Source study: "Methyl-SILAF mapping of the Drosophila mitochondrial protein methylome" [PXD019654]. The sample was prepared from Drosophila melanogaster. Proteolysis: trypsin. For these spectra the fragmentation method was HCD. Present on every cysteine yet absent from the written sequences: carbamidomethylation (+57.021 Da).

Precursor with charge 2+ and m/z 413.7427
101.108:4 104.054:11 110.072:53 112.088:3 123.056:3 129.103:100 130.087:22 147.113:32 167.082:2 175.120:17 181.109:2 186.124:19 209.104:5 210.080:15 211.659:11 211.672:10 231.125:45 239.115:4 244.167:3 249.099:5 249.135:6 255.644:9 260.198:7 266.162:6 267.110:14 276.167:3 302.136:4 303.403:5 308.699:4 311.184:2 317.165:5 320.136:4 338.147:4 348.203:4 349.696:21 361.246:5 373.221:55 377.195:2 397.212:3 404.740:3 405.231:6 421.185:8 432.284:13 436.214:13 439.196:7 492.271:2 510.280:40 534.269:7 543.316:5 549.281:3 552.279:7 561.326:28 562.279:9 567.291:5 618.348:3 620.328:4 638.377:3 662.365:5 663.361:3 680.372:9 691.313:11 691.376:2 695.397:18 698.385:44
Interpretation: KHEATLK (very likely, 90%)
Calculated mass: 825.4709 Da; Explained intensity: 50%; Cleavages seen: 6 of 6; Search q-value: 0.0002; Species: Drosophila melanogaster
Peak identities: {"101.108": "a1", "110.072": "imm. H", "129.103": "y1-H2O", "130.087": "y1-NH3", "147.113": "y1", "249.135": "b2-NH3", "260.198": "y2", "266.162": "b2", "302.136": "EAT internal", "320.136": "HEA-H2O internal", "338.147": "HEA internal", "349.696": "y6++", "361.246": "y3", "377.195": "b3-H2O", "404.740": "prec-H2O++", "405.231": "prec-NH3++", "432.284": "y4", "439.196": "HEAT internal", "543.316": "y5-H2O", "549.281": "b5-H2O", "561.326": "y5", "567.291": "b5", "662.365": "b6-H2O", "680.372": "b6", "698.385": "y6"}